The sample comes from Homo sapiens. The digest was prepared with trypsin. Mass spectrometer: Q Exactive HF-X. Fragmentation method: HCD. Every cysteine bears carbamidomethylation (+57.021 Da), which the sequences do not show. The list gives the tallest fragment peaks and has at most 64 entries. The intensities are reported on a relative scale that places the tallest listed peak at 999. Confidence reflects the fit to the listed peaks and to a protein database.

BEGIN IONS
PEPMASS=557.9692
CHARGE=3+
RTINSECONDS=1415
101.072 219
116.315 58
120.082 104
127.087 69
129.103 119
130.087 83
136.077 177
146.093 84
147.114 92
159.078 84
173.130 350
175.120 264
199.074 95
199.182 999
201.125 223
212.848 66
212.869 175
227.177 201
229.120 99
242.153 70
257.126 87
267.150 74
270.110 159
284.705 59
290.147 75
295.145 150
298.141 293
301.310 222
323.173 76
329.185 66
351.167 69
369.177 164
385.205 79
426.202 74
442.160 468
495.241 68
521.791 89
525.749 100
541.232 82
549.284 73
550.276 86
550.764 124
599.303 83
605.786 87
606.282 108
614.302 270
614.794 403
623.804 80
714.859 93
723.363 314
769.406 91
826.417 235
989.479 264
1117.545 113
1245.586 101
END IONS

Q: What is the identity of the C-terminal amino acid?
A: R (arginine).

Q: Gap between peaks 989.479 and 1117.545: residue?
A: The gap comes to 128.066. The residue that fits is glutamine (Q), residue mass 128.059.

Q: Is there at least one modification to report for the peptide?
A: No modifications to list.

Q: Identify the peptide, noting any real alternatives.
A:
- LISIQQYGHQEVTR | near certain

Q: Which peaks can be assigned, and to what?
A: 101.072 (imm(Q)), 136.077 (imm(Y)), 173.130 (int(IS-CO)), 175.120 (y1), 199.182 (a2), 201.125 (int(IS)), 227.177 (b2), 229.120 (int(EV)), 242.153 (int(IQ)), 257.126 (int(QQ)), 329.185 (int(SIQ)), 385.205 (y6^2), 495.241 (y8^2), 550.276 (y9-H2O^2), 550.764 (y9-NH3^2), 614.302 (y10-H2O^2), 614.794 (y10-NH3^2), 714.859 (y12-NH3^2), 723.363 (y12^2), 769.406 (y6), 826.417 (y7), 989.479 (y8), 1117.545 (y9), 1245.586 (y10)

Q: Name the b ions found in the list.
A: b2.

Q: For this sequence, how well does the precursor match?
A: By calculation the m/z is 557.9653, which means an error of +7.0 ppm.

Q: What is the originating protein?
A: Fibronectin (FN1, P02751), residues 681 to 694.